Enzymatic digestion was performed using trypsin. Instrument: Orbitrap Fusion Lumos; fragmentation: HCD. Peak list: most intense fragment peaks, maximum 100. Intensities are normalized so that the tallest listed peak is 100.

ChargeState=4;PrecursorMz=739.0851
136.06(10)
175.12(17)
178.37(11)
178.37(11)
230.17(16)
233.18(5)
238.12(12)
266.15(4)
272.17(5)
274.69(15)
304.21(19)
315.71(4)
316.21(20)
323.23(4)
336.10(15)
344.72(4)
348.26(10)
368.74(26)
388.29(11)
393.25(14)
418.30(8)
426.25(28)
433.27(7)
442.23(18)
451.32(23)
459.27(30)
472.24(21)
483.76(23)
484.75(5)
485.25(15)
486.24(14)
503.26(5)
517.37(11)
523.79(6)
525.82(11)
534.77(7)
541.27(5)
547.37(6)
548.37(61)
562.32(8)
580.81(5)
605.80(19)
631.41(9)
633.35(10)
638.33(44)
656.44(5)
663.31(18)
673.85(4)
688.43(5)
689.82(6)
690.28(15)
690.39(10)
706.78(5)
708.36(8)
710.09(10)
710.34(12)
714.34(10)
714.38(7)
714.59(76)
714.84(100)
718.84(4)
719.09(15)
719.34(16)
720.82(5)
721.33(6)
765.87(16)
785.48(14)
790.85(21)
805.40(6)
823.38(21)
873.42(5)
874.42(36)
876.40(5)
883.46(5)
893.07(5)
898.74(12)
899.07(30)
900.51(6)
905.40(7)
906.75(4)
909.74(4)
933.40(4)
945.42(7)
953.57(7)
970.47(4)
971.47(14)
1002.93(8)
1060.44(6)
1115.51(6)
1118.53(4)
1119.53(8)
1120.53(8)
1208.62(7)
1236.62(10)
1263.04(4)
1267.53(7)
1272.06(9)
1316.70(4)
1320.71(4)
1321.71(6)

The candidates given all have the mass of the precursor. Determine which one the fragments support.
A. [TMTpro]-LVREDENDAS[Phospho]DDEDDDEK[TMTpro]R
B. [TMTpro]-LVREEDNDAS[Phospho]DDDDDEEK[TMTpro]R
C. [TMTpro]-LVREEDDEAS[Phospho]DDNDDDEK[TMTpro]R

A fits best. Matched ions (b and y): 16 for A, 12 for B and 9 for C.

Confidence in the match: 99%
Explained peaks: {"y1 +R": 175.12, "y2²⁺ +K[TMTpro]": 304.21, "y3²⁺ +E": 368.74, "y4²⁺ +D": 426.25, "y5²⁺ +D": 483.76, "y6²⁺ +D": 541.27, "y7²⁺ +E": 605.80, "y8²⁺ +D": 663.31, "y9²⁺ +D": 720.82, "b1 +[TMTpro]-L": 418.30, "b2 +V": 517.37, "b5²⁺ +RED": 459.27, "b6²⁺ +E": 523.79, "b7²⁺ +N": 580.81, "b8²⁺ +D": 638.33, "b9²⁺ +A": 673.85, "y11-H3PO4²⁺": 790.85, "b3-NH3": 656.44, "b4-NH3": 785.48, "b4-NH3²⁺": 393.25, "b5-NH3": 900.51, "b10-H3PO4²⁺": 708.36, "b11-H3PO4²⁺": 765.87, "b12-H3PO4²⁺": 823.38, "b14-H3PO4²⁺": 945.42, "b15-H3PO4²⁺": 1002.93, "b16-H3PO4²⁺": 1060.44, "precursor-H3PO4⁴⁺": 714.59, "precursor-H3PO4⁴⁺+i": 714.84, "y9²⁺+i": 721.33}